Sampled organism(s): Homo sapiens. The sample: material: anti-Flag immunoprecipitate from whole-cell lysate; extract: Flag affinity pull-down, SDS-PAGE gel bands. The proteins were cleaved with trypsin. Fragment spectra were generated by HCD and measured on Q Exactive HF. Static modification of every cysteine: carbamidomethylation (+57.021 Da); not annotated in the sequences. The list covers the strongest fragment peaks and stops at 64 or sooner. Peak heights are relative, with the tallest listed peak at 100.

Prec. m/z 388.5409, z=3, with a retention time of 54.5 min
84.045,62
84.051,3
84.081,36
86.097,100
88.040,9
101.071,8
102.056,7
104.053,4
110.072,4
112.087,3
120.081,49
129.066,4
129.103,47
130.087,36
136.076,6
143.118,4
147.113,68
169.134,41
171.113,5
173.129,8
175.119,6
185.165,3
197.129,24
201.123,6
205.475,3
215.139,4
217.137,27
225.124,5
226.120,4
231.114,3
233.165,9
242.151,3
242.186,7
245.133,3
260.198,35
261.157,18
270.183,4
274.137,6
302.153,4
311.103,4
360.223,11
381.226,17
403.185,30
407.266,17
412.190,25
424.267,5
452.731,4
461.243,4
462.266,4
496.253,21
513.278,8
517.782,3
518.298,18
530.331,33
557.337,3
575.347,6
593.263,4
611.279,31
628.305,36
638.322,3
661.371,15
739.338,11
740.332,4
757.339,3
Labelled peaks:
mz,ion
147.113,y1 +K
260.198,y2 +L
407.266,y3 +F
461.243,y7(2+)
517.782,y8(2+) +L
757.339,b6
129.103,y1-18
130.087,y1-17
242.186,y2-18
518.298,y4-17
452.731,y7-17(2+)
225.124,b2-18
381.226,b3-18
496.253,b4-18
611.279,b5-18
739.338,b6-18
740.332,b6-17
102.056,a1
215.139,a2
84.045,E-18 immonium
84.081,K-17 immonium
86.097,L/I immonium
88.040,D immonium
101.071,Q immonium
112.087,R-17 immonium
120.081,F immonium
Hits:
* ELRDDQFLK (very strong, 99%)
Calculated monoisotopic mass: 1162.5982 Da; Precursor mass error: +2.3 ppm; Explained intensity: 61%; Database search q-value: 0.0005